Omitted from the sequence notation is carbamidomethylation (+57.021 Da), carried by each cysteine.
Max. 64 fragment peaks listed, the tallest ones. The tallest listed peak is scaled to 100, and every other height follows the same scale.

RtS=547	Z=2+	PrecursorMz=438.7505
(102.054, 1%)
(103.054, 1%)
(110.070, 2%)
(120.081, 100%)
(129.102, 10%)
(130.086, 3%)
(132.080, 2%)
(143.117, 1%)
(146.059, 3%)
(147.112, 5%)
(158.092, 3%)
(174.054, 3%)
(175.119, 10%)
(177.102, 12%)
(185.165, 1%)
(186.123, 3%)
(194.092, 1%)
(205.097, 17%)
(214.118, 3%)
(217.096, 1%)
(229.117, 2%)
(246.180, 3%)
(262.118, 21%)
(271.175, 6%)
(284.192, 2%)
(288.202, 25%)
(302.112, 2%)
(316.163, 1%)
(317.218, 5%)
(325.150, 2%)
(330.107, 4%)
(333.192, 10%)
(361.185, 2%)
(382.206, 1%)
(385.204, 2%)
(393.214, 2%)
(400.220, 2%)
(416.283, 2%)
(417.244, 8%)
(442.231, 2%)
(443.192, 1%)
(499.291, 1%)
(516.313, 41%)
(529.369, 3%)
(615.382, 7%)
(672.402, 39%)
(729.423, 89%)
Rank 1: FGGVVELR
Est. probability: 0.99
Elemental formula: C40H65N11O11
Calculated mass: 875.4865 Da
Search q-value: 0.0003
Precursor neutral mass: 875.486 Da
Marked peaks: [(120.081, "imm F"), (729.423, "y7"), (516.313, "y4"), (672.402, "y6"), (288.202, "y2"), (262.118, "b3"), (205.097, "b2"), (177.102, "a2"), (175.119, "y1"), (333.192, "a4"), (417.244, "y3"), (615.382, "y5"), (271.175, "y2-NH3"), (214.118, "int GGV"), (158.092, "y1-NH3"), (229.117, "int VE"), (361.185, "b4"), (400.220, "y3-NH3"), (385.204, "int GVVE"), (499.291, "y4-NH3"), (102.054, "imm E")]

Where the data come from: The peptides come from proteins digested with trypsin. What were the spectra measured on? Orbitrap Fusion Lumos.